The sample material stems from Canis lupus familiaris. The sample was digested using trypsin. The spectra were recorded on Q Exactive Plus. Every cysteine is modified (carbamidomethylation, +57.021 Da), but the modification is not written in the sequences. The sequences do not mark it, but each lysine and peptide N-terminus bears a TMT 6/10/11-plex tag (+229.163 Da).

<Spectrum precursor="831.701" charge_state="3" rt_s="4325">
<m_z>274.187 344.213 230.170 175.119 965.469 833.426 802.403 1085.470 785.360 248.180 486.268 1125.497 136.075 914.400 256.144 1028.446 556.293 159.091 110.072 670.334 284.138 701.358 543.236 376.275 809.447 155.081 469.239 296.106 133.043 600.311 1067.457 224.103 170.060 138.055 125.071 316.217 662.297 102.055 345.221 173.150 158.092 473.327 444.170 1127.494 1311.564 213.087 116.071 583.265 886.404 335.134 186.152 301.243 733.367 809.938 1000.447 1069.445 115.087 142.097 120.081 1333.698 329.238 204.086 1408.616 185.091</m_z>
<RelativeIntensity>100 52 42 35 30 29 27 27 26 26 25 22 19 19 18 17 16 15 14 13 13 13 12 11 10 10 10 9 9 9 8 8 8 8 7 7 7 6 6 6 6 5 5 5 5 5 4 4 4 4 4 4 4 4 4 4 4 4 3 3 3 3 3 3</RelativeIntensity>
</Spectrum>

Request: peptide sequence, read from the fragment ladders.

Given a precursor m/z of 831.701 and a charge of 3+, the neutral mass equals 2492.081 Da.

y ladder as read from the C-terminus, with water plus a proton (19.018) as the base:
y1 175.119: +156.101 = R
y2 274.187: +99.068 = V
y4 486.268: +212.081 = a gap that may be D + P (this step gives no order)
y5 600.311: +114.043 = N
y6 701.358: +101.047 = T
y7 802.403: +101.045 = T
y8 965.469: +163.066 = Y
y9 1125.497: +160.028 = C(+57.02)
y10 1311.564: +186.067 = W
y11 1408.616: +97.052 = P
Remaining mass between the last y ion and MH+: 1084.47 = an open gap

b series, read from the N-terminus, starting from a proton (1.007):
b1 344.213: +343.206 = N with the terminal +229.16
b3 556.293: +212.080 = a gap that may be D + P (this step gives no order)
b4 670.334: +114.041 = N
b5 785.360: +115.026 = D
b6 914.400: +129.040 = E
b7 1028.446: +114.046 = N
b8 1085.470: +57.024 = G

Combined: N(212.080 Da)NDENGPWCYTTN(212.081 Da)VR. These steps give only the mass of each gap.

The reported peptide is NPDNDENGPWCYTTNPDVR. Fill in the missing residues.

212.080 Da is PD, whose residues add up to 212.080.
212.081 Da is PD, whose residues add up to 212.080.
The whole peptide comes to 2492.087 Da, against 2492.081 measured.

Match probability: 99%
Matched peaks:
102.06 imm E
133.04 imm C(cam)
136.08 imm Y
155.08 internal GP
158.09 y1-NH3
159.09 imm W
175.12 y1
185.09 internal PD-CO
213.09 internal PD
230.17 cleaved tag
256.14 internal PW-CO
274.19 y2
284.14 internal PW
316.22 a1
344.21 b1
444.17 internal PWC
469.24 y4-NH3
486.27 y4
556.29 b3
600.31 y5
670.33 b4
701.36 y6
785.36 b5
802.40 y7
886.40 a6
914.40 b6
965.47 y8
1000.45 a7
1028.45 b7
1067.46 b8-H2O
1085.47 b8
1125.50 y9
1311.56 y10
1408.62 y11